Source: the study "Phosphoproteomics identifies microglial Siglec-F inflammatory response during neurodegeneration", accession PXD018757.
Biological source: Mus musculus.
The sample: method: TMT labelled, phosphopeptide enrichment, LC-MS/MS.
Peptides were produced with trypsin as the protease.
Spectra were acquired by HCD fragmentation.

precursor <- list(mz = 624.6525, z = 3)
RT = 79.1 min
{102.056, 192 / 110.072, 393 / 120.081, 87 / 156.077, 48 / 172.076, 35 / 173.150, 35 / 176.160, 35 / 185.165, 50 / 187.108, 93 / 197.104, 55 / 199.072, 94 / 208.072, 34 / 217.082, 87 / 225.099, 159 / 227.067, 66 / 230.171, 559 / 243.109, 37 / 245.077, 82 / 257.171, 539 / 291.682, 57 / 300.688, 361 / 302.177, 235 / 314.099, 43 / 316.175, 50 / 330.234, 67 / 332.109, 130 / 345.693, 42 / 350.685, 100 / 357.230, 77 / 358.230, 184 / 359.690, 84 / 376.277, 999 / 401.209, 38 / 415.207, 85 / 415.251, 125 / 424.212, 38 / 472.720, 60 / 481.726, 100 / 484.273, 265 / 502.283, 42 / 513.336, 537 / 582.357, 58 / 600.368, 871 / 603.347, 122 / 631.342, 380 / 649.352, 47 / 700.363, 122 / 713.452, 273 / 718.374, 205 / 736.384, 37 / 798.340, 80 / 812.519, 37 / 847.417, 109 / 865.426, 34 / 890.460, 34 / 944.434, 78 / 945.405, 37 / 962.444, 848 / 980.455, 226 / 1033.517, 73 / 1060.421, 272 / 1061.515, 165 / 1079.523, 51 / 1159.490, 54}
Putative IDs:
  [TMT6plex]-QGSFS[Phospho]EDVISHK[TMT6plex] (confidence 75%)
  [TMT6plex]-QGS[Phospho]FSEDVISHK[TMT6plex] (confidence 25%)
Taxon: Mus musculus; Neutral mass: 1870.936 Da
Peak annotations (first sequence): 376.277 (y1), 600.368 (y3), 962.444 (b7-H3PO4), 230.171 (tag ion), 257.171 (y2 2+), 513.336 (y2), 110.072 (imm(H)), 631.342 (b4-H2O), 300.688 (y3 2+), 713.452 (y4), 1060.421 (b7), 484.273 (b3-H2O), 718.374 (b5-H3PO4), 102.056 (imm(E)), 358.230 (b1), 1061.515 (b8-H3PO4), 225.099 (internal SH), 415.251 (b2), 847.417 (b6-H3PO4), 217.082 (internal ED-CO), 120.081 (imm(F)), 245.077 (internal ED), 798.340 (b5-H2O), 357.230 (y4 2+), 330.234 (a1), 227.067 (internal ED-H2O), 582.357 (y3-H2O), 291.682 (y3-H2O 2+), 197.104 (internal SH-CO), 1159.490 (b8), 649.352 (b4), 502.283 (b3), 812.519 (y5)